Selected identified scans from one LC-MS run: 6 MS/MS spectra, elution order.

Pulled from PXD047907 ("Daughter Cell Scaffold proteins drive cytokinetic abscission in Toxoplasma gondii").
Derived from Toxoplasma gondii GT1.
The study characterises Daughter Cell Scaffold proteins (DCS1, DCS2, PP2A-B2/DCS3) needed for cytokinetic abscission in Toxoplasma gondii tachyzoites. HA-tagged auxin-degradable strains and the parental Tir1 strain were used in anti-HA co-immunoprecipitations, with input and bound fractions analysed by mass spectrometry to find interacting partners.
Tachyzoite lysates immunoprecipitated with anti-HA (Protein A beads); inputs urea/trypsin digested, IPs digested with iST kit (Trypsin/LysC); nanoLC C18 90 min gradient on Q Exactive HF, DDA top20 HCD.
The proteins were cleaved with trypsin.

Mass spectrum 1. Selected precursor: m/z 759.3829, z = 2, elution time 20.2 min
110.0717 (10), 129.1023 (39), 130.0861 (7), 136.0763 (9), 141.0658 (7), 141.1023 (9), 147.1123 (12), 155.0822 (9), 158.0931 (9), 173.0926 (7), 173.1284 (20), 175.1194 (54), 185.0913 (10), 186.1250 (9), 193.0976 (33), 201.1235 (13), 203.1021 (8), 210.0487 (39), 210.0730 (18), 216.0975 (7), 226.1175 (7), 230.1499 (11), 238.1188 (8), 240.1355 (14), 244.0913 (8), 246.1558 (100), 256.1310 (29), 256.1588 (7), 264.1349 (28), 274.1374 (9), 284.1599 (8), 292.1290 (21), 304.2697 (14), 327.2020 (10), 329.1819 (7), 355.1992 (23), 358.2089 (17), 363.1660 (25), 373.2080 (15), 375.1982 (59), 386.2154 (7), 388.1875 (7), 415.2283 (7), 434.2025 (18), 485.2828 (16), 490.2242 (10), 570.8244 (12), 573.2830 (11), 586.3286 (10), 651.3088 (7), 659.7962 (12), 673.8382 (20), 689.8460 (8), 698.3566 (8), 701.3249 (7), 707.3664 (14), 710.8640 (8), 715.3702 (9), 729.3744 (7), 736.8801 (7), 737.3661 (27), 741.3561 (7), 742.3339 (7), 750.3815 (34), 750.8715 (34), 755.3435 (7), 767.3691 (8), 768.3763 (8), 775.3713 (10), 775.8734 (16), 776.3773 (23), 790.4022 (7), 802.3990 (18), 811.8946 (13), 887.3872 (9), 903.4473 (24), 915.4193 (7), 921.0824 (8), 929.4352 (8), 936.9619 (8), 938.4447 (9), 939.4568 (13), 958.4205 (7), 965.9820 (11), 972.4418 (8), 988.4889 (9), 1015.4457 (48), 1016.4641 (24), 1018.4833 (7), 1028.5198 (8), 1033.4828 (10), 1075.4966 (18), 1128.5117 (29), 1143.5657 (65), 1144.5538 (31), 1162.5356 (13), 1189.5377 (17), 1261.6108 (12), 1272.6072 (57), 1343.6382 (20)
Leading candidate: ATTVLGAEREDEAR (prob. 99%)
Theoretical neutral mass: 1516.7481 Da | Cleavages seen: 8 of 13 | From protein: Ribokinase (TGGT1_305030, S7UH56) | Neutral mass: 1516.751 Da
Peak assignments: 175.1194 is y1, 246.1558 is y2, 375.1982 is y3, 490.2242 is y4, 775.3713 is y6, 573.2830 is y10++, 173.0926 is b2, 274.1374 is b3, 373.2080 is b4, 1028.5198 is b10, 1143.5657 is b11, 1272.6072 is b12, 1343.6382 is b13, 158.0931 is y1-NH3, 887.3872 is y7-NH3, 958.4205 is y8-NH3, 1015.4457 is y9-NH3, 1128.5117 is y10-NH3, 155.0822 is b2-H2O, 256.1310 is b3-H2O, 355.1992 is b4-H2O, 750.3815 is p-H2O++, 750.8715 is p-NH3++

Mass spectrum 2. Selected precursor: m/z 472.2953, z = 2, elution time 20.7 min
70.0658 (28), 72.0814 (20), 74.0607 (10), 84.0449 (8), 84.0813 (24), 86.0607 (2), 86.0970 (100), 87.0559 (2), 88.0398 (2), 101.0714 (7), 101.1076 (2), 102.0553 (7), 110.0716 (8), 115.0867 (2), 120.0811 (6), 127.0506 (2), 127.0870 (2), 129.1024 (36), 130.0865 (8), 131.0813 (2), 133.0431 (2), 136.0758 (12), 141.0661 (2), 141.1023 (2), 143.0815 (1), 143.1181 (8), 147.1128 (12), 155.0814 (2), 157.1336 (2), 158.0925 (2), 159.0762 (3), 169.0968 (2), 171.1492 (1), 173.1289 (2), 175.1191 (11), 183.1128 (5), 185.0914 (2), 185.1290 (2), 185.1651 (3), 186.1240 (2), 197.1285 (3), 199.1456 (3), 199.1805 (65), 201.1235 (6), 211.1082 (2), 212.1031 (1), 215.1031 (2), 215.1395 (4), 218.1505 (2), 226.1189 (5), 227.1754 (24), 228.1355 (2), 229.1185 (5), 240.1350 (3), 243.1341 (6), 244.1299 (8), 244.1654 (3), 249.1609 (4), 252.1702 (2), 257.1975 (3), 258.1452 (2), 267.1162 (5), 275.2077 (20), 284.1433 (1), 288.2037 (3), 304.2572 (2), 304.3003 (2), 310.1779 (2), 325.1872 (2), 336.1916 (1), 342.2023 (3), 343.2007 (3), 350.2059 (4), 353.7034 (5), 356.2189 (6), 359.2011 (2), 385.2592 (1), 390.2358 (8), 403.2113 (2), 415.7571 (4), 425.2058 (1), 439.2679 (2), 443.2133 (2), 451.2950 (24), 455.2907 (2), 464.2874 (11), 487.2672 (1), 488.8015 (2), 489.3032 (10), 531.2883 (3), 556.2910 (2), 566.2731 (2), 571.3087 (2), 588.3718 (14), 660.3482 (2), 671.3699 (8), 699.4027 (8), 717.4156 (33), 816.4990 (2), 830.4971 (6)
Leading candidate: LLEVVDKK (prob. 99%)
Theoretical neutral mass: 942.5750 Da | Cleavages seen: 7 of 7 | From protein: Putative elongation factor Tu (TGGT1_320570, S7UJX2) | Neutral mass: 942.576 Da
Peak assignments: 147.1128 is y1, 275.2077 is y2, 390.2358 is y3, 489.3032 is y4, 588.3718 is y5, 717.4156 is y6, 830.4971 is y7, 415.7571 is y7++, 227.1754 is b2, 356.2189 is b3, 455.2907 is b4, 129.1024 is y1-H2O, 130.0865 is y1-NH3, 257.1975 is y2-H2O, 699.4027 is y6-H2O, 350.2059 is y6-H2O++, 199.1805 is a2, 171.1492 is int(VV-CO), 199.1456 is int(VV), 201.1235 is int(EV-CO), 211.1082 is int(EV-H2O), 215.1031 is int(VD), 215.1395 is int(LE-CO), 229.1185 is int(EV), 243.1341 is int(LE), 244.1299 is int(DK), 342.2023 is int(LEV), 343.2007 is int(VDK), 443.2133 is int(EVVD), 72.0814 is imm V, 84.0449 is imm E-H2O, 84.0813 is imm K-NH3, 86.0970 is imm L/I, 88.0398 is imm D, 101.1076 is imm K, 102.0553 is imm E

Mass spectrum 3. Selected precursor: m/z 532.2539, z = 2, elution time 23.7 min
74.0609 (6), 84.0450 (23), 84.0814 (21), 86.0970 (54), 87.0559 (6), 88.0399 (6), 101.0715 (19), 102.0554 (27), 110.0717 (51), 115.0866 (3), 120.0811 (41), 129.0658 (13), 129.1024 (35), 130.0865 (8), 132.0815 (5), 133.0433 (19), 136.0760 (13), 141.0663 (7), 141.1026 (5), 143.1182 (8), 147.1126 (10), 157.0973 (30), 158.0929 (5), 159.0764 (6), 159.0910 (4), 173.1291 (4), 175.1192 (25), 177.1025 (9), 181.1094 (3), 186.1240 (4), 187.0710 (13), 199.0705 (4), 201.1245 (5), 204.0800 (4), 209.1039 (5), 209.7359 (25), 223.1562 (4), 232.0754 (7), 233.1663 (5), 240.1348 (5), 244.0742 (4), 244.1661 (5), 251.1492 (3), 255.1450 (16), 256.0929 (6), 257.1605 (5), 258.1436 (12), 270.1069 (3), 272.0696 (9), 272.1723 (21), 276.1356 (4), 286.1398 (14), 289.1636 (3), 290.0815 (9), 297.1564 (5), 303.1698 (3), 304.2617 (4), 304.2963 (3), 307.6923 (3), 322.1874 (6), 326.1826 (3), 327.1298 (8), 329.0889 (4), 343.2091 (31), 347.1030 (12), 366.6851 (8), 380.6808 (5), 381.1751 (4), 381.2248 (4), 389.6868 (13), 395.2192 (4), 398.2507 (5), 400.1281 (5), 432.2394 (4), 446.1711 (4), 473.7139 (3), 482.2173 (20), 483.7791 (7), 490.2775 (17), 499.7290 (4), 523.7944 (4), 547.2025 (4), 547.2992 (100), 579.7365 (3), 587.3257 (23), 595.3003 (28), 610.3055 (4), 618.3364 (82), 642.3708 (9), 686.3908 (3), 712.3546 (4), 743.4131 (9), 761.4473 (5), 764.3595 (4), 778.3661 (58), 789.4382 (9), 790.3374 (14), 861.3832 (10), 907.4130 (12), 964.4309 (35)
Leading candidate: VGEC(+57.02)AGFAPR (prob. 99%)
Theoretical neutral mass: 1062.4917 Da | Cleavages seen: 9 of 9 | From protein: Peptidase family T4 protein (TGGT1_232060, S7WBQ0) | Neutral mass: 1062.493 Da
Peak assignments: 175.1192 is y1, 272.1723 is y2, 343.2091 is y3, 490.2775 is y4, 547.2992 is y5, 618.3364 is y6, 778.3661 is y7, 389.6868 is y7++, 907.4130 is y8, 964.4309 is y9, 157.0973 is b2, 286.1398 is b3, 446.1711 is b4, 158.0929 is y1-NH3, 255.1450 is y2-NH3, 326.1826 is y3-NH3, 381.1751 is y7-NH3++, 473.7139 is y9-H2O++, 129.1024 is a2, 258.1436 is a3, 101.0715 is int(AG-CO), 129.0658 is int(AG), 159.0764 is int(GE-CO), 187.0710 is int(GE), 204.0800 is int(C(+57.02)A-CO), 232.0754 is int(C(+57.02)A), 272.0696 is int(EC(+57.02)-H2O), 276.1356 is int(AGF), 290.0815 is int(EC(+57.02)), 329.0889 is int(GEC(+57.02)-H2O), 347.1030 is int(GEC(+57.02)), 84.0450 is imm E-H2O, 102.0554 is imm E, 120.0811 is imm F, 133.0433 is imm C(cam)

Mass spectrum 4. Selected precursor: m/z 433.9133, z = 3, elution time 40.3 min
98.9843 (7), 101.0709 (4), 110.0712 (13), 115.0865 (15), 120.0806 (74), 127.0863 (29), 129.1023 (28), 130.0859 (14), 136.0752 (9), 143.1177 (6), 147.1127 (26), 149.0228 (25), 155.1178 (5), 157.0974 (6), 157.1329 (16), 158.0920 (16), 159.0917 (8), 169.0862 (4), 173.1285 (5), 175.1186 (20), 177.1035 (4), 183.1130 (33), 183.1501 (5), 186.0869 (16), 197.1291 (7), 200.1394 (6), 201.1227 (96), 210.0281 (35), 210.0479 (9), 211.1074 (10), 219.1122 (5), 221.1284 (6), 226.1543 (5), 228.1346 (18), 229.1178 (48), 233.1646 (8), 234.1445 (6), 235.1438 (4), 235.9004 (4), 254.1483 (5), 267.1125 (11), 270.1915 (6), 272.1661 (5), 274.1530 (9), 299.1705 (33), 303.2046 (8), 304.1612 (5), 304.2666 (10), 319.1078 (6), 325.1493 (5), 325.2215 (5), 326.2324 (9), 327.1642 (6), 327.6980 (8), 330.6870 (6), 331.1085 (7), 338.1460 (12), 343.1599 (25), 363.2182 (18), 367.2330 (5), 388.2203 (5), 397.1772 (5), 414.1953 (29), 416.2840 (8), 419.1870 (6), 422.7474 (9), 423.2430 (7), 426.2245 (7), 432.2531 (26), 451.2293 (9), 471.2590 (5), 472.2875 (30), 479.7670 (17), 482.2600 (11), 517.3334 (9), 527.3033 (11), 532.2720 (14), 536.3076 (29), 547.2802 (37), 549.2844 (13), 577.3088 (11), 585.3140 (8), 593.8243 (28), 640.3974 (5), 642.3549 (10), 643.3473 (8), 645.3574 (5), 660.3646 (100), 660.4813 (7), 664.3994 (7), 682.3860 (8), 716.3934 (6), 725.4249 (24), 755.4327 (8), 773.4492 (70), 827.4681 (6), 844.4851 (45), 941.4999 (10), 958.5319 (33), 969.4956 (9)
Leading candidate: LDLNALLDREK (prob. 99%)
Theoretical neutral mass: 1298.7194 Da | Cleavages seen: 9 of 10 | From protein: KOW motif domain-containing protein (TGGT1_233000, S7V342) | Neutral mass: 1298.718 Da
Peak assignments: 147.1127 is y1, 432.2531 is y3, 547.2802 is y4, 660.3646 is y5, 330.6870 is y5++, 773.4492 is y6, 844.4851 is y7, 422.7474 is y7++, 958.5319 is y8, 479.7670 is y8++, 536.3076 is y9++, 593.8243 is y10++, 229.1178 is b2, 577.3088 is b10++, 129.1023 is y1-H2O, 130.0859 is y1-NH3, 642.3549 is y5-H2O, 643.3473 is y5-NH3, 755.4327 is y6-H2O, 827.4681 is y7-NH3, 941.4999 is y8-NH3, 471.2590 is y8-NH3++, 527.3033 is y9-H2O++, 585.3140 is y10-NH3++, 211.1074 is b2-H2O, 201.1227 is a2, 158.0920 is int(NA-CO), 186.0869 is int(NA), 200.1394 is int(LN-CO), 228.1346 is int(LN), 299.1705 is int(LNA), 343.1599 is int(DLN), 414.1953 is int(DLNA)
Further peaks fit a co-eluting peptide: EHALLAFTLGVK, 3+, precursor 433.59. Ions: 338.1460 is b3, 416.2840 is y4, 451.2293 is b4, 517.3334 is y5, 664.3994 is y6

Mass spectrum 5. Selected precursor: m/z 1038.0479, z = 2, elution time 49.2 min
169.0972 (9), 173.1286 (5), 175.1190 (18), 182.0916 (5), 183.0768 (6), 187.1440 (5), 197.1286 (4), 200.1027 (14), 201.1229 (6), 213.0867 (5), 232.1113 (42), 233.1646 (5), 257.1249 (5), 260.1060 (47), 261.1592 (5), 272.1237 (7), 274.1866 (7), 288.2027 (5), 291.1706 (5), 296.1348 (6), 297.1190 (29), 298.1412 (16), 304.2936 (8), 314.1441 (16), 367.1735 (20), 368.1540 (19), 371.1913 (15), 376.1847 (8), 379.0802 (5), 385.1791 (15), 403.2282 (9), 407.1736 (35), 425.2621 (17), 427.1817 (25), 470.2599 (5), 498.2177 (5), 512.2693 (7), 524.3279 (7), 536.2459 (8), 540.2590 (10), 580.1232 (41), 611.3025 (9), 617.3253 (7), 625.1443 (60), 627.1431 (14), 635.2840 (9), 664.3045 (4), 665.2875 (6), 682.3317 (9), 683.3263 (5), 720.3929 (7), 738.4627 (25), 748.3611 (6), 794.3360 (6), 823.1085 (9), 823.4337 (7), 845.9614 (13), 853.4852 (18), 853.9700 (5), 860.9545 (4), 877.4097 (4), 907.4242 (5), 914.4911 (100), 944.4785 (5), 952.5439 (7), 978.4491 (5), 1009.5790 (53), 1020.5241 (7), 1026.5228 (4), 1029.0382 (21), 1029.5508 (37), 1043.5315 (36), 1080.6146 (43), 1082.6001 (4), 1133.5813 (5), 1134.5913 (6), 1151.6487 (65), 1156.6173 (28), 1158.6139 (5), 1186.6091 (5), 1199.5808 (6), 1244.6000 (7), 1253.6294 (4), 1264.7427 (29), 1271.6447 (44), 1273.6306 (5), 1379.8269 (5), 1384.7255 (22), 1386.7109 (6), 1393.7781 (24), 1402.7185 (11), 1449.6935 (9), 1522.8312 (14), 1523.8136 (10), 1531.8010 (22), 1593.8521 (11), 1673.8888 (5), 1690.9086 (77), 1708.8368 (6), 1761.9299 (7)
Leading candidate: QANAPAEEIAAGVDTLVHLR (prob. 99%)
Theoretical neutral mass: 2074.0807 Da | Cleavages seen: 17 of 19 | From protein: glycine--tRNA ligase (TGGT1_256990, S7UYX0) | Neutral mass: 2074.081 Da
Peak assignments: 175.1190 is y1, 288.2027 is y2, 425.2621 is y3, 524.3279 is y4, 738.4627 is y6, 853.4852 is y7, 952.5439 is y8, 1009.5790 is y9, 1080.6146 is y10, 1151.6487 is y11, 1264.7427 is y12, 1393.7781 is y13, 1522.8312 is y14, 1593.8521 is y15, 1690.9086 is y16, 845.9614 is y16++, 1761.9299 is y17, 200.1027 is b2, 314.1441 is b3, 385.1791 is b4, 1673.8888 is y16-NH3, 182.0916 is b2-H2O, 183.0768 is b2-NH3, 296.1348 is b3-H2O, 297.1190 is b3-NH3, 367.1735 is b4-H2O, 368.1540 is b4-NH3, 536.2459 is b6-NH3, 664.3045 is b7-H2O, 665.2875 is b7-NH3, 794.3360 is b8-NH3, 907.4242 is b9-NH3, 978.4491 is b10-NH3, 1029.0382 is p-H2O++, 1029.5508 is p-NH3++, 169.0972 is int(AP), 257.1249 is int(ANA), 272.1237 is int(GVD), 298.1412 is int(PAE), 427.1817 is int(PAEE), 611.3025 is int(PAEEIA)

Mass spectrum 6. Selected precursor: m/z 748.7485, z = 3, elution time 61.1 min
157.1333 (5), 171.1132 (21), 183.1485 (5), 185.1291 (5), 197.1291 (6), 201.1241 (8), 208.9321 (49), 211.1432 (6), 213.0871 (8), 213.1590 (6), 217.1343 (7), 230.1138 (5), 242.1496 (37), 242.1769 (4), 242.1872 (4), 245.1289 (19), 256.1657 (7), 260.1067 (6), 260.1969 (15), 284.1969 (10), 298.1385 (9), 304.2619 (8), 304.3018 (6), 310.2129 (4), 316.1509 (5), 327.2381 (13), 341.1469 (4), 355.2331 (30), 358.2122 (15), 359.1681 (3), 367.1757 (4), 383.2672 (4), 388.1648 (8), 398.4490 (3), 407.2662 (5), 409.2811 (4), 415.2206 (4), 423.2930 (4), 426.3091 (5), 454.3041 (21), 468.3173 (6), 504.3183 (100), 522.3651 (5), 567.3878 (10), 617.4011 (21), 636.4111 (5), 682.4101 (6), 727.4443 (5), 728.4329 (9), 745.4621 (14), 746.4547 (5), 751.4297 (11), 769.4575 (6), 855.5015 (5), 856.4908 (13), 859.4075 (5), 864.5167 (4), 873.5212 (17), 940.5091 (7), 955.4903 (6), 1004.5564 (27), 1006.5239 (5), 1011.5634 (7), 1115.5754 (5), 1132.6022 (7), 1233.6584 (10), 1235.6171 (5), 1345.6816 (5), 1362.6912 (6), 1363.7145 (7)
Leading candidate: VAALVLDSIETQMQQLPFLK (prob. 99%)
Theoretical neutral mass: 2243.2235 Da | Cleavages seen: 17 of 19 | From protein: AMP-binding enzyme domain-containing protein (TGGT1_310080, S7USA9) | Neutral mass: 2243.224 Da
Peak assignments: 260.1969 is y2, 407.2662 is y3, 504.3183 is y4, 617.4011 is y5, 745.4621 is y6, 873.5212 is y7, 1004.5564 is y8, 1132.6022 is y9, 1233.6584 is y10, 1362.6912 is y11, 171.1132 is b2, 242.1496 is b3, 355.2331 is b4, 454.3041 is b5, 567.3878 is b6, 682.4101 is b7, 769.4575 is b8, 1011.5634 is b10, 242.1872 is y2-H2O, 728.4329 is y6-NH3, 856.4908 is y7-NH3, 1115.5754 is y9-NH3, 1345.6816 is y11-NH3, 751.4297 is b8-H2O, 864.5167 is b9-H2O, 327.2381 is a4, 426.3091 is a5, 157.1333 is int(AL-CO), 183.1485 is int(LP-CO), 185.1291 is int(AL), 201.1241 is int(SI), 211.1432 is int(LP), 213.1590 is int(LV), 217.1343 is int(PF-CO), 230.1138 is int(TQ), 245.1289 is int(PF), 256.1657 is int(AAL), 260.1067 is int(QM), 284.1969 is int(ALV), 298.1385 is int(LDS-H2O), 316.1509 is int(LDS), 358.2122 is int(LPF), 388.1648 is int(QMQ), 415.2206 is int(VLDS)